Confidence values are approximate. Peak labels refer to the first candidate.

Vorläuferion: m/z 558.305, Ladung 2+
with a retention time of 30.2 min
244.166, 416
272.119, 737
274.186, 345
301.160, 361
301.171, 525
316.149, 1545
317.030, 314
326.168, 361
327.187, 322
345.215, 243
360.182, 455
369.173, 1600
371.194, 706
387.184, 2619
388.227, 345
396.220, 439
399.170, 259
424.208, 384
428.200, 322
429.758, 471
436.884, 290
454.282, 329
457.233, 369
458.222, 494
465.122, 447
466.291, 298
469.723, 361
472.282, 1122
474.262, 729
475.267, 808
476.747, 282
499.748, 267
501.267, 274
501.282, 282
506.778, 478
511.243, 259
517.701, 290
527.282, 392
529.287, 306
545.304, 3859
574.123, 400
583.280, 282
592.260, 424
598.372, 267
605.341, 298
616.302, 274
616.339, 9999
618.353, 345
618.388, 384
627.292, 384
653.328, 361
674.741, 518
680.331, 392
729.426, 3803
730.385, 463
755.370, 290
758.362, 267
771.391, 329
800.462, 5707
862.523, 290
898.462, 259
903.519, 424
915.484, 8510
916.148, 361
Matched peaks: 274.186 y2 | 316.149 b3 | 369.173 b4-H2O | 371.194 internal DAIA | 387.184 b4 | 457.233 y4-NH3 | 474.262 y4 | 545.304 y5 | 616.339 y6 | 729.426 y7 | 771.391 b8 | 800.462 y8 | 898.462 y9-NH3 | 915.484 y9
Proposed sequence: SIDAIAAEAVR
How sure: very strong
Elemental formula: C47H82N14O17
Monoisotopic mass: 1114.5982 Da
Bond coverage: 8 of 10
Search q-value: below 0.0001
Protein's organism: Caulobacter vibrioides

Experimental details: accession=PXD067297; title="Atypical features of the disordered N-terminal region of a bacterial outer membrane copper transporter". The material is from Caulobacter vibrioides NA1000. Sample details: strain: NA1000; medium: PYE. Protease: trypsin. For these measurements the instrument was timsTOF Pro.